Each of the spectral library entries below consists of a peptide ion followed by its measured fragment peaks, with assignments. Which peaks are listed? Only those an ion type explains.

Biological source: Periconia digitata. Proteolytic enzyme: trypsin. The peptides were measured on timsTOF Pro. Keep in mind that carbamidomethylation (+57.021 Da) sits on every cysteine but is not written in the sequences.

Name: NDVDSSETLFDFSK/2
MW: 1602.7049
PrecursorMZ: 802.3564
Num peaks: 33
202.078 2 a2
230.074 11 b2
301.148 4 a3
329.142 17 b3
381.213 4 y3
444.167 9 b4
496.232 11 y4
513.193 5 b5-H2O
531.199 9 b5
600.220 4 b6-H2O
618.231 5 b6
643.302 28 y5
747.272 5 b7
756.385 23 y6
830.318 2 b8-H2O
848.321 7 b8
857.433 33 y7
943.398 4 b9-H2O
961.404 6 b9
986.476 20 y8
1055.486 2 y9-H2O
1073.512 28 y9
1090.458 3 b10-H2O
1108.470 7 b10
1160.540 40 y10
1223.506 4 b11
1257.541 9 y11-H2O
1275.571 81 y11
1356.618 6 y12-H2O
1370.555 6 b12
1374.641 24 y12
1489.671 2 y13
1603.701 100 p
Certainty: confident, 99%